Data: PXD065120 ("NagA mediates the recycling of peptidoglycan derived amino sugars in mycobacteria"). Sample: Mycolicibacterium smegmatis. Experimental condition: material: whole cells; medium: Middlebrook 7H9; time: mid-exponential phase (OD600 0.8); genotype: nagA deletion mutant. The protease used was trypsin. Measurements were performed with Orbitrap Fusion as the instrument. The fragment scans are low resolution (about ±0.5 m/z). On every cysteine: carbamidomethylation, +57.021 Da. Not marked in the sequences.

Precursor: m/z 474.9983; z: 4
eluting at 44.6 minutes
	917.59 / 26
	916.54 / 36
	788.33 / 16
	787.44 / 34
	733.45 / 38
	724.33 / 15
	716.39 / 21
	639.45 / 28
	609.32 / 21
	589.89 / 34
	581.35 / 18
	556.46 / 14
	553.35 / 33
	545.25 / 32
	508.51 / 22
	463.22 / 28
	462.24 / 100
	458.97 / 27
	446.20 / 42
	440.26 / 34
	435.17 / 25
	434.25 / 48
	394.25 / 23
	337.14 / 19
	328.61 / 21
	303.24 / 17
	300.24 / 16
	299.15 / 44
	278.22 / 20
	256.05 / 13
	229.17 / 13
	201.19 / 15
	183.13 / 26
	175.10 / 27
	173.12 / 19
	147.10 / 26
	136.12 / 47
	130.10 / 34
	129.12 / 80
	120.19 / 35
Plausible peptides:
1. RAAYFDGTVEAYLHKR (confidence 0.99)
Modifications: none | Intensity explained: 63% | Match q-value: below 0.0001 | From protein: Elongation factor Ts (tsf, A0QVB9) | Order taken from the database: R1-A3, G7-T8
Fragment ions: b4 = 462.24, a1 = 129.12, a4 = 434.25, imm Y = 136.12, b3 = 299.15, y7 = 916.54, imm F = 120.19, y6 = 787.44, y3 = 440.26, y4 = 553.35, b4 isotope = 463.22, y7 2+ = 458.97, y1 = 175.10, y7 isotope = 917.59, y6 2+ = 394.25, y8 2+ = 508.51, b5 = 609.32, y5 = 716.39, a5 or y15 3+ = 581.35, y2 = 303.24, y6 isotope = 788.33, b6 = 724.33